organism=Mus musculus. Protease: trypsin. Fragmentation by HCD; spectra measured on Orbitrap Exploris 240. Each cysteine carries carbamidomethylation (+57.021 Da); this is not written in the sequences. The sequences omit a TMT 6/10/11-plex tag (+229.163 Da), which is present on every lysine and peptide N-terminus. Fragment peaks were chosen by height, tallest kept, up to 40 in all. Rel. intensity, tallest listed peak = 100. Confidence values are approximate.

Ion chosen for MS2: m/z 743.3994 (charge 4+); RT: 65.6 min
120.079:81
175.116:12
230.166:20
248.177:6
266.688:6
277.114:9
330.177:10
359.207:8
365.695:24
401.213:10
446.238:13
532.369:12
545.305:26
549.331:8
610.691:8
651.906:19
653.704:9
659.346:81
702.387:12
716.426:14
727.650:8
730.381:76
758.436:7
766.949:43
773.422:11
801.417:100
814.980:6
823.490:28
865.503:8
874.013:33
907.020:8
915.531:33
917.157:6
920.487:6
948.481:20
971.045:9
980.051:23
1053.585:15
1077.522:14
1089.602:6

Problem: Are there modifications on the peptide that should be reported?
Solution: Yes. On the peptide: oxidation on M9.

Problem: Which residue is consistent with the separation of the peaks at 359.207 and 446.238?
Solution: It works out to 87.031, which fits serine (S) (residue mass 87.032).

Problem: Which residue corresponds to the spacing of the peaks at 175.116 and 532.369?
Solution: Measured gap 357.253 versus residue mass 357.258: a match to lysine (K) with a TMT 6/10/11-plex tag.

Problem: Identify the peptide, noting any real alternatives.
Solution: ESVNAAFEM[Oxidation]TLTEGNKLEKR, firm, 99%

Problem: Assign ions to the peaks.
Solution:
  120.08 imm. F
  175.12 y1
  230.17 tag ion
  266.69 y2++
  277.11 FE internal
  359.21 b1
  446.24 b2
  532.37 y2
  545.31 b3
  549.33 y10+++
  651.91 y7++
  659.35 b4
  702.39 a5
  716.43 y8++
  730.38 b5
  758.44 y9-NH3++
  766.95 y9++
  773.42 a6
  801.42 b6
  814.98 y10-NH3++
  823.49 y10++
  865.50 y11-NH3++
  874.01 y11++
  920.49 a7
  948.48 b7
  1077.52 b8